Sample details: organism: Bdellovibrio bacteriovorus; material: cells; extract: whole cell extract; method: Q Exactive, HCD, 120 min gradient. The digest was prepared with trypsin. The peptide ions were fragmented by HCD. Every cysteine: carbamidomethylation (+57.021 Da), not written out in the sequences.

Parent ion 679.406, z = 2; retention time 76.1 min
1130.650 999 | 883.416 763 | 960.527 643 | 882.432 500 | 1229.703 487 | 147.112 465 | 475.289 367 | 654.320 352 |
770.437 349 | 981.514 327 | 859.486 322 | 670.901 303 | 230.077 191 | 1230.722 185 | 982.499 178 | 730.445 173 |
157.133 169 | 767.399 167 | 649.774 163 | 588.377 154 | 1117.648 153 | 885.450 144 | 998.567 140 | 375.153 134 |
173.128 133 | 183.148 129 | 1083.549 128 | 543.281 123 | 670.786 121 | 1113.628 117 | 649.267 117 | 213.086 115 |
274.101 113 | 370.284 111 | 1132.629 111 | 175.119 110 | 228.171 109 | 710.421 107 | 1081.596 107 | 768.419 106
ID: KVGLTEAAINTLK
Estimated probability: 0.70
Next best: KVGLTEAAITNLK (prob. 0.30)
More than one peptide fits the precursor and some of the fragments.
Precursor neutral mass: 1356.797 Da
Ions assigned, taking the likeliest candidate: [(147.112, "y1"), (475.289, "y4"), (588.377, "y5"), (730.445, "y7"), (859.486, "y8"), (960.527, "y9"), (1130.650, "y11"), (1229.703, "y12"), (228.171, "b2"), (770.437, "b8"), (1113.628, "y11-NH3"), (1081.596, "b11-NH3"), (670.901, "p-NH3++")]